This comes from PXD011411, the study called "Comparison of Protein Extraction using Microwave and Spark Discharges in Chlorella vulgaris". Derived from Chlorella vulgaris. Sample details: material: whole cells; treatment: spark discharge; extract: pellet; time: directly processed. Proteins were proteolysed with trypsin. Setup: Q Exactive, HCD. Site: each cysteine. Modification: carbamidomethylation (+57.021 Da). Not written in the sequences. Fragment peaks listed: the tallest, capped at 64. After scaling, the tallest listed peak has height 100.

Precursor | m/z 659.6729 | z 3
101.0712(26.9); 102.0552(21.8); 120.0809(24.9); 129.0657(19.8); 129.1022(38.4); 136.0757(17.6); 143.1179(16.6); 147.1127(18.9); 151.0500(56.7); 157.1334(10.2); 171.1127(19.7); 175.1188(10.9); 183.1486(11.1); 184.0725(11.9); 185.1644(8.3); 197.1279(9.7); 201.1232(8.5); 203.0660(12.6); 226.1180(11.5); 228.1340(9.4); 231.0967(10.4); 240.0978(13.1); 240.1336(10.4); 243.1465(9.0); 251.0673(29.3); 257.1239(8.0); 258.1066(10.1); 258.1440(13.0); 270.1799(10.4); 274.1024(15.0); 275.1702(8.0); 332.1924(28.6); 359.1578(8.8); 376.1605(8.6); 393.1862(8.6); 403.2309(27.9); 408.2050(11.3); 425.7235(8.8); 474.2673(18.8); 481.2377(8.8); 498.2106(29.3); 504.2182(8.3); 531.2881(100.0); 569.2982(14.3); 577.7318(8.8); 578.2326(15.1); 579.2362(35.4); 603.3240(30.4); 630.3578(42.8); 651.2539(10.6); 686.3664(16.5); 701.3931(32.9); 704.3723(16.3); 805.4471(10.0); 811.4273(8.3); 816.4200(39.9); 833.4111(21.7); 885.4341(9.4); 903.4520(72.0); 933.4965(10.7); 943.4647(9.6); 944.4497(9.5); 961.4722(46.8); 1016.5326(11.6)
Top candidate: no confident match
Observed mass: 1975.997 Da